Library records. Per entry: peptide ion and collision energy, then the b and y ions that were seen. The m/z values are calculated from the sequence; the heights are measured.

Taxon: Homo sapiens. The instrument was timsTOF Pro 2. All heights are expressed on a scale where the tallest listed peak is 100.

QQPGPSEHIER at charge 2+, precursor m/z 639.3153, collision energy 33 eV
411.199	100	b4
554.305	63	y4
595.283	99	b6
867.432	68	y7
924.453	79	y8
1021.506	88	y9

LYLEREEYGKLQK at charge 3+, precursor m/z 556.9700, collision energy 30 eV
275.171	6	y2
277.155	22	b2
388.255	15	y3
519.281	33	b4
573.372	11	y5
575.814	22	y9++
577.280	15	b9++
640.336	60	y10++
641.327	46	b10++
696.878	100	y11++
697.869	28	b11++
736.435	13	y6
761.899	26	b12++
778.409	72	y12++
804.425	14	b6
865.478	15	y7
933.468	19	b7
994.520	6	y8
1096.531	13	b8
1153.552	11	b9
1281.647	10	b10

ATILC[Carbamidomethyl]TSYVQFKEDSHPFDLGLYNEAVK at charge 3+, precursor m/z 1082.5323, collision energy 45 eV
399.260	25	b4
683.356	60	y12++
836.451	27	y7
893.473	49	y8
1055.018	100	y18++
1119.047	51	y19++
1168.582	43	y20++
1177.062	44	b20++
1205.573	42	b21++
1293.629	50	y22++
1365.705	34	y12
1500.708	42	b26++
1502.764	63	y13